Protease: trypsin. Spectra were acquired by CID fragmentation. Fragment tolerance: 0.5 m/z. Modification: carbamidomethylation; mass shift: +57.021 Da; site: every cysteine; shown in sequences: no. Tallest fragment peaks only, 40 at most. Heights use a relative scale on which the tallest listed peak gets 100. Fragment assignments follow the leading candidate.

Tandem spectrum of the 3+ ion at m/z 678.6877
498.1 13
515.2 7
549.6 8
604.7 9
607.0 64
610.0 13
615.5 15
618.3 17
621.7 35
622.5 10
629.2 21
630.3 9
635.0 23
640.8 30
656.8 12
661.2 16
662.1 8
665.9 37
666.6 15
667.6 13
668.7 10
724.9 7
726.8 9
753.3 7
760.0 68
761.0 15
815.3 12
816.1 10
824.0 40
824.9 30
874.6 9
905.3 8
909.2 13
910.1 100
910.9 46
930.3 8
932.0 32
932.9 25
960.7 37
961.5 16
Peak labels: 629.2 y5, 618.3 y11²⁺, 760.0 y14²⁺, 824.0 y15²⁺, 549.6 y15³⁺, 874.6 y16²⁺, 932.0 y17²⁺, 621.7 y17³⁺, 960.7 y18²⁺, 640.8 y18³⁺, 515.2 b5, 498.1 y4 or b5-NH3, 630.3 y5+i
Best hit: LGN[+0.9840]TQGIISAFSTIMSVHR picked at isotope +1 (prob. 85%)
Mods: deamidation on N3
Formula: C88H145N25O28S
Bond coverage: 7 of 18